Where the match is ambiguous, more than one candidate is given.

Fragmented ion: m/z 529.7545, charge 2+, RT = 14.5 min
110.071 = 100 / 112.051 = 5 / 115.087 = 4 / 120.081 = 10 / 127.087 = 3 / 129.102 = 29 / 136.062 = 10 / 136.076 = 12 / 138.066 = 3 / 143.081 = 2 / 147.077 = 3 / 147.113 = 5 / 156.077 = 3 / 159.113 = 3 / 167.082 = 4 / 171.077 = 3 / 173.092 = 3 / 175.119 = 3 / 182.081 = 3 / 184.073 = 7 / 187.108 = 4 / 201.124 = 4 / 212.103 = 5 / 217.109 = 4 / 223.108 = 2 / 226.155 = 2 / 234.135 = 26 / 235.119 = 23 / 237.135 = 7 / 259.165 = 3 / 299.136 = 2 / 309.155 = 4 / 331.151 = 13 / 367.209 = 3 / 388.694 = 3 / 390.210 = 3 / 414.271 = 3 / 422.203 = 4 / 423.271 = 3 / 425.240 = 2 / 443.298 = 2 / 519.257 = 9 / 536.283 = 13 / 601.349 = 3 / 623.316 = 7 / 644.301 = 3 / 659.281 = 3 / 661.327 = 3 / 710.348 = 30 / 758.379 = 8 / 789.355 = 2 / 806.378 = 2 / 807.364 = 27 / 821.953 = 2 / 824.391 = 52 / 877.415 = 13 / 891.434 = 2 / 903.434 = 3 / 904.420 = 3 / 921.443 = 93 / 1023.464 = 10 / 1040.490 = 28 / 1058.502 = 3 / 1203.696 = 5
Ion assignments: 182.081 y1 | 536.283 y4 | 623.316 y5 | 710.348 y6 | 824.391 y7 | 921.443 y8 | 235.119 b2 | 388.694 b7^2 | 422.203 y3-17 | 519.257 y4-17 | 806.378 y7-18 | 807.364 y7-17 | 903.434 y8-18 | 904.420 y8-17 | 217.109 b2-18 | 331.151 b3-18 | 1058.502 prec | 212.103 int(PN) | 299.136 int(PNS) | 110.071 imm H | 136.076 imm Y
Peptide call: HPNSSPRTY, 99%
Mods: none
Formula: C45H67N15O15
Precursor mass error: +0.3 ppm
Matched intensity: 62%
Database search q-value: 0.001
From protein: AT-rich interactive domain-containing protein 4A (ARID4A, P29374)
Location: 1160-1168
Protein's organism: Homo sapiens
Observed mass: 1057.494 Da
Order not shown by the fragments: P6-R7

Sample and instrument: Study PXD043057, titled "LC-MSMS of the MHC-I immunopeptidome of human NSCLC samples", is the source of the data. Sample origin: Homo sapiens. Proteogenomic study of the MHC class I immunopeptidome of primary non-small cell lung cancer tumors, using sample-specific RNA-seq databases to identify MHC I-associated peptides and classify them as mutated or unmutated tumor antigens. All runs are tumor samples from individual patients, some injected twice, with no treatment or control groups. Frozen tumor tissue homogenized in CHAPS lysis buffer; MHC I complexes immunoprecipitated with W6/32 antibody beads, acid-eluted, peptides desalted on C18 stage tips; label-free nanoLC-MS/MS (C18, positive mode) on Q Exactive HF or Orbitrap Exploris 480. Sample details: material: lung tumor tissue; clinical group: non-small cell lung carcinoma; extract: MHC class I immunoprecipitation (W6/32), eluted peptides. No protease digestion was performed before the peptides were measured.